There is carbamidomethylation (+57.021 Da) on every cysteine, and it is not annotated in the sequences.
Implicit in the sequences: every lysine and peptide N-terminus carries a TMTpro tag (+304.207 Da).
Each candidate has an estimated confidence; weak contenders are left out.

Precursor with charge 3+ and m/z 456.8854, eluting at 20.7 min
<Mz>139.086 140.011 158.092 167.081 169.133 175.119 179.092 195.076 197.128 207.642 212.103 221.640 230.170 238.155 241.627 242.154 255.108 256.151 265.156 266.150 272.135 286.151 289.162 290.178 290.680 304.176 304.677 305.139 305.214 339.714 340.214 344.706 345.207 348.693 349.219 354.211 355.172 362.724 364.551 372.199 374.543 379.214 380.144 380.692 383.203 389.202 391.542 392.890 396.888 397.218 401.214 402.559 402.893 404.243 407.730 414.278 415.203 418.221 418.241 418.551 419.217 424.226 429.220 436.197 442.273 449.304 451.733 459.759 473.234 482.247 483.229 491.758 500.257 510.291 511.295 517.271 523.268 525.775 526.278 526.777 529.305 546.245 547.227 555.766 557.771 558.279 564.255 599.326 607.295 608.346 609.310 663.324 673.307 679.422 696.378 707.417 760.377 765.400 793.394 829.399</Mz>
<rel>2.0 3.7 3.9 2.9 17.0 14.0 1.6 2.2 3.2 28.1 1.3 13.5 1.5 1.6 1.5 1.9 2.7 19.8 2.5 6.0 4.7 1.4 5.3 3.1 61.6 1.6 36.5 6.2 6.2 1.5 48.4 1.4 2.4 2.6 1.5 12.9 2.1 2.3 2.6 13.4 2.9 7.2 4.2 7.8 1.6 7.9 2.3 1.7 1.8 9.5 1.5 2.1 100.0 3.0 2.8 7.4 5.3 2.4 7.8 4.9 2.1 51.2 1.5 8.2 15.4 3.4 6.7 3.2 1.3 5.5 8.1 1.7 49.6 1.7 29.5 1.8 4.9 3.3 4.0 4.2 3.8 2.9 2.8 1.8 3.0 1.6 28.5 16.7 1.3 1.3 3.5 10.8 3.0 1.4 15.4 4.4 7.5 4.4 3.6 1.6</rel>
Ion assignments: y1 (175.119), y2 (289.162), y3 (436.197), y4 (564.255), y5 (663.324), y6 (760.377), y6++ (380.692), b1 (442.273), b1++ (221.640), b2++ (305.139), y1-NH3 (158.092), y2-NH3 (272.135), y3-CH4SO (372.199), y4-CH4SO (500.257), y4-H2O (546.245), y4-NH3 (547.227), y5-CH4SO (599.326), y6-CH4SO (696.378), y6-CH4SO++ (348.693), y7-H3PO4 (829.399), y7-H3PO4++ (415.203), b2-H3PO4 (511.295), b2-H3PO4++ (256.151), b3-H3PO4 (608.346), b3-H3PO4++ (304.677), b4-H3PO4 (707.417), b4-H3PO4++ (354.211), b5-H3PO4++ (418.241), b6-H3PO4++ (491.758), a1 (414.278), prec-H3PO4+++ (424.226), cleaved tag (305.214)
Suggested sequence: HS(ph)PVQM(ox)NR 0.99
PTMs: phosphorylation on S2 and oxidation on M6; Chemical formula: C47[13C]7H91N16[15N]2O19PS; Monoisotopic mass: 1367.6342 Da; Mass error: +0.1 ppm; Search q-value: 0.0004; Species: Homo sapiens

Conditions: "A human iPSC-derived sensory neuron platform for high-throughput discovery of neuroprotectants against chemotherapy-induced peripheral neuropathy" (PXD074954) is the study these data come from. Material from Homo sapiens was analysed. Conditions of this sample: run type: fraction series; extract: Fe-NTA phosphopeptide enrichment; fraction: 21. Proteins were proteolysed with trypsin. Acquired on Orbitrap Ascend with HCD.